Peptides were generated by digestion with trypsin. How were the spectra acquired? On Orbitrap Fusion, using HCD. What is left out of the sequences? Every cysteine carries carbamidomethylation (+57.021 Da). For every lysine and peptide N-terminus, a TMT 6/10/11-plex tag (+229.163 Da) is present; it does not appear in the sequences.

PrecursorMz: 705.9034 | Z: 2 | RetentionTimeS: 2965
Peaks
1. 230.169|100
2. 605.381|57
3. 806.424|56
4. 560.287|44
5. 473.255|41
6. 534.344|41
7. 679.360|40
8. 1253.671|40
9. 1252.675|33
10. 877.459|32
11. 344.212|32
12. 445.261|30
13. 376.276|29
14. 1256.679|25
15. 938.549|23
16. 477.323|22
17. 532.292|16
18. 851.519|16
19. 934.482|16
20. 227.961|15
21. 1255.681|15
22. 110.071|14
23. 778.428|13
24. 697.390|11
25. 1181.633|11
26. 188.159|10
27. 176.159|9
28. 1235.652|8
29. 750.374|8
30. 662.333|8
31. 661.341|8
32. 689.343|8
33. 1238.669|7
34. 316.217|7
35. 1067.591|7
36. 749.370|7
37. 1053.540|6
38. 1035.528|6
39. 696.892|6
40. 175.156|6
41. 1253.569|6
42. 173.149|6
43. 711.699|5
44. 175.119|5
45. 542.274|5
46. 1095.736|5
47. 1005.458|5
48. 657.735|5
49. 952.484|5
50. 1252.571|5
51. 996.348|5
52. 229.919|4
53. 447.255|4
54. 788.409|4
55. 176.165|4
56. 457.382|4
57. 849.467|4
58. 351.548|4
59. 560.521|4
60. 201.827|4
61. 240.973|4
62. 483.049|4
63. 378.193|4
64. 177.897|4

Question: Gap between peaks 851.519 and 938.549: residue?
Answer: A difference of 87.030 is observed; it matches serine (S), residue mass 87.032.

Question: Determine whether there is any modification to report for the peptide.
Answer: No, none to report.

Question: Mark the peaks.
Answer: whole tag at 230.169, a1+ at 316.217, b1+ at 344.212, y1+ at 376.276, a2+ at 445.261, b2+ at 473.255, y2+ at 477.323, a3+ at 532.292, y3+ at 534.344, b3-H2O+ at 542.274, b3+ at 560.287, y4+ at 605.381, b4-H2O+ at 689.343, parent-H2O++ at 696.892, parent-NH3++ at 697.390, a5+ at 778.428, b5-H2O+ at 788.409, b5+ at 806.424, a6+ at 849.467, y6+ at 851.519, b6+ at 877.459, b7+ at 934.482, y7+ at 938.549, b8+ at 1035.528, y8+ at 1067.591

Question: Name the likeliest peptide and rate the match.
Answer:
#1 NESFVAGTK (confidence 99%)

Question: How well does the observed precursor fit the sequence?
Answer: The error is +0.2 ppm relative to the theoretical m/z of 705.9033.

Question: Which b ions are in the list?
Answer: b1, b2, b3, b5, b6, b7 and b8.

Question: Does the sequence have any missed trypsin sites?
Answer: No missed sites.